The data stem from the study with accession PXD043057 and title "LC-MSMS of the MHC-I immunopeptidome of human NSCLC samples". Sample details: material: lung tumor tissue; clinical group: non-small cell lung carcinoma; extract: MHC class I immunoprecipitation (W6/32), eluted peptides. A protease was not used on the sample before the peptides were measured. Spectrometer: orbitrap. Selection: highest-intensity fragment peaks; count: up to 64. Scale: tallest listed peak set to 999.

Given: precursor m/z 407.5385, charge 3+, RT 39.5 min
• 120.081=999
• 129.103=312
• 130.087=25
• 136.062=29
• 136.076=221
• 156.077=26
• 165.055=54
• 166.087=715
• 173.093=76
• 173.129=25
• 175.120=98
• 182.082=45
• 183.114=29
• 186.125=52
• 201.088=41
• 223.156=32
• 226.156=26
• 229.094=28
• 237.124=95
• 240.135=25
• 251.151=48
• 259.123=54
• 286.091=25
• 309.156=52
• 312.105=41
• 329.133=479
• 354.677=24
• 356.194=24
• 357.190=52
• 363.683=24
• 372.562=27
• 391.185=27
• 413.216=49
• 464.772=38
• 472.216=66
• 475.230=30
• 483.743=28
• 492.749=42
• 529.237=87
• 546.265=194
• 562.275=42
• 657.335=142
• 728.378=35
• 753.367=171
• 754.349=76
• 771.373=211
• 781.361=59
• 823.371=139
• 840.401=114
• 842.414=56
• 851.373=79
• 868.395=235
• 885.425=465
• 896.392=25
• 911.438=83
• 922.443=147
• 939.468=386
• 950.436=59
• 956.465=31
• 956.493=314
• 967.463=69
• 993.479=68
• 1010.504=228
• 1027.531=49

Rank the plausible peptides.
1. AERDGKNNVAF	99%

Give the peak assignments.
166.087 y1 | 237.124 y2 | 201.088 b2 | 357.190 b3 | 472.216 b4 | 529.237 b5 | 657.335 b6 | 771.373 b7 | 885.425 b8 | 492.749 b9^2 | 753.367 b7-18 | 754.349 b7-17 | 868.395 b8-17 | 967.463 b9-17 | 483.743 b9-18^2 | 173.093 a2 | 186.125 internal GK | 229.094 internal NN | 120.081 imm. F

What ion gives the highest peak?
The signal at m/z 120.081 is annotated imm. F: the immonium ion of phenylalanine.